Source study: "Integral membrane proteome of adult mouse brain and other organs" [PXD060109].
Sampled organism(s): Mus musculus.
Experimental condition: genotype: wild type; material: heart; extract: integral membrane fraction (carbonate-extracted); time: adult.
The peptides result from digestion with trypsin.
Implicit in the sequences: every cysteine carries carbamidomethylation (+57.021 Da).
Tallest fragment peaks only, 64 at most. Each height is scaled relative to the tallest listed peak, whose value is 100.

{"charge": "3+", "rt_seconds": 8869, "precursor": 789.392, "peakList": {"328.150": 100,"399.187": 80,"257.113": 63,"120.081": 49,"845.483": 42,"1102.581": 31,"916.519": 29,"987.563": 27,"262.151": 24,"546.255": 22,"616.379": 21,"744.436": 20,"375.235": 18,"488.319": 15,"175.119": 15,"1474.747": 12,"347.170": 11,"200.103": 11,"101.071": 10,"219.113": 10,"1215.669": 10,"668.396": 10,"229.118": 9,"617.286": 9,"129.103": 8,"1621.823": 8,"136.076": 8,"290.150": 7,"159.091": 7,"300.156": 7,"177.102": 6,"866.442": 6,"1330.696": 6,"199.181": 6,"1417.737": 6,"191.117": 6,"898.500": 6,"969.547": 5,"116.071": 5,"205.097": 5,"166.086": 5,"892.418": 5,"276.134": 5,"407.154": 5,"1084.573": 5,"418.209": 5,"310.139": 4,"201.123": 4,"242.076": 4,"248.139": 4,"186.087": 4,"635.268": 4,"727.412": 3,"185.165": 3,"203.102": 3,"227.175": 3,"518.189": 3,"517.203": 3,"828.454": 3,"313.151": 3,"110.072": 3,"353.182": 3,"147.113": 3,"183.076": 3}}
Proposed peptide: [+27.9949]-EVAAFAQFGSDLDAATQQLLSR [good, 90%]
Mods: formylation on the N-terminus; Chemical formula: C103H160N28O36; Calculated monoisotopic mass: 2365.1550 Da; Intensity explained: 88%; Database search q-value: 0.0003; Measured neutral mass: 2365.154 Da
Ion assignments:
328.150,b3
399.187,b4
257.113,b2
120.081,immonium F
845.483,y7
1102.581,y10
916.519,y8
987.563,y9
262.151,y2
546.255,b5
616.379,y5
744.436,y6
375.235,y3
488.319,y4
175.119,y1
1474.747,y14
347.170,internal FAQ
200.103,internal AQ
101.071,immonium Q
219.113,internal AF
1215.669,y11
229.118,a2
1621.823,y15
290.150,internal AAF
300.156,a3
177.102,internal FG-CO
866.442,y16-H2O++
1330.696,y12
199.181,internal LL-CO
1417.737,y13
191.117,internal AF-CO
969.547,y9-H2O
205.097,internal FG
892.418,b8
276.134,internal QF
407.154,internal FGSD
1084.573,y10-H2O
418.209,internal AFAQ
310.139,b3-H2O
201.123,internal LS
248.139,internal QF-CO
727.412,y6-NH3
227.175,internal LL
828.454,y7-NH3